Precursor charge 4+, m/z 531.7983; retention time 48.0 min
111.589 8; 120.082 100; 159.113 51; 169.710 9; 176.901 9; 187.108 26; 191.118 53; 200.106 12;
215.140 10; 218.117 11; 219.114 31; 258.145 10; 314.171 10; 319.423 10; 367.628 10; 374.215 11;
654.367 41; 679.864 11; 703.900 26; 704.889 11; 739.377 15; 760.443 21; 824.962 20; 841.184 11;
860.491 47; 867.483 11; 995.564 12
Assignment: FASVAELVAQIQKDIHQAR (very high)
Mods: none
Precursor mass error: +7.2 ppm
Explained intensity: 77%
Bond coverage: 8 of 18
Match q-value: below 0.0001
Protein: Riboflavin biosynthesis protein (SAMN02745219_00311, A0A1M6B508)
Fragment matches: {"374.215": "y3", "867.483": "y7", "654.367": "y11(2+)", "703.900": "y12(2+)", "760.443": "y13(2+)", "824.962": "y14(2+)", "860.491": "y15(2+)", "219.114": "b2", "191.118": "a2", "159.113": "int(SV-CO)", "187.108": "int(SV)", "258.145": "int(ASV)", "314.171": "int(AEL)", "120.082": "imm(F)"}

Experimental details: Biological source: Desulfofundulus sp. TPOSR. Sample conditions: strain: TPOSR (DSM 110707); genome: GCF_011393055.1; material: cells; treatment: lactate (20 mM) as electron donor; time: mid-exponential phase. Digest: trypsin. Mass spectrometer Orbitrap Exploris 480, fragmentation HCD.